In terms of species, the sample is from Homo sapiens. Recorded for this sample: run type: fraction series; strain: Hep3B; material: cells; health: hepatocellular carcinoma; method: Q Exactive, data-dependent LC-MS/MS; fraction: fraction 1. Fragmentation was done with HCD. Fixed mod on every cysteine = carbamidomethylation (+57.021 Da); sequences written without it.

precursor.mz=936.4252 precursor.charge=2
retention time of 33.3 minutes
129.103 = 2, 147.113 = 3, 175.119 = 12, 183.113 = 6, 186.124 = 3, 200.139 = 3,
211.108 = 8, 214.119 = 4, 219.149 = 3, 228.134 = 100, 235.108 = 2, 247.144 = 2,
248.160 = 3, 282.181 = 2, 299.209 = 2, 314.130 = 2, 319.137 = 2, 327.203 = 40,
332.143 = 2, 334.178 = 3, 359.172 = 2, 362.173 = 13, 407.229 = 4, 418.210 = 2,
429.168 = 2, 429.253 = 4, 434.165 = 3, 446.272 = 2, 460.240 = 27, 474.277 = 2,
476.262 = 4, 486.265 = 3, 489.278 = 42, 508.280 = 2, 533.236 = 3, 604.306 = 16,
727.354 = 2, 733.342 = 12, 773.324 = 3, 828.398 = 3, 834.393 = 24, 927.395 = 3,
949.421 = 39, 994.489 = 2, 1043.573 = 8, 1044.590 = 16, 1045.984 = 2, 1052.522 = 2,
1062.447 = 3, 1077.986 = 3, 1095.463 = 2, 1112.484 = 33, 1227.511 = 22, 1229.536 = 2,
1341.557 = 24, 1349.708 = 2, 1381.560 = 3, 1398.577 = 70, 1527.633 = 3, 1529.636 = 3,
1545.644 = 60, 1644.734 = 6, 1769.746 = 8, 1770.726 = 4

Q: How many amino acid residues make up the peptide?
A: It has 17 residues.

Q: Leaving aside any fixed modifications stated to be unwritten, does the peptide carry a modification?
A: No.

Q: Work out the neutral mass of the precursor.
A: Evaluating 2 × (m/z − 1.00728) gives 1870.836 Da.

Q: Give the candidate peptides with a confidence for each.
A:
#1 LNVFGNDYDTEDGTGVR (99%)

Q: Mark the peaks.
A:
175.12  y1
489.28  y5
604.31  y6
733.34  y7
834.39  y8
949.42  y9
1112.48  y10
1227.51  y11
1341.56  y12
1398.58  y13
1545.64  y14
773.32  y14^2
228.13  b2
327.20  b3
1095.46  y10-17
1381.56  y13-17
1527.63  y14-18
211.11  b2-17
200.14  a2
299.21  a3
186.12  internal NV-28
214.12  internal NV
219.15  internal VF-28
247.14  internal VF
418.21  internal NVFG
434.17  internal FGND

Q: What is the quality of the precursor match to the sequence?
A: The calculated m/z equals 936.4239; accordingly, the error equals +1.3 ppm.

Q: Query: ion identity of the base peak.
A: m/z: 228.134 | Ion: b2 | Description: the first 2 residues (LN), charge 1+

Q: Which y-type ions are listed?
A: y1, y5, y6, y7, y8, y9, y10, y11, y12, y13 and y14.

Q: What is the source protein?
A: UDP-glucose 4-epimerase (GALE, Q14376), residues 223 to 239.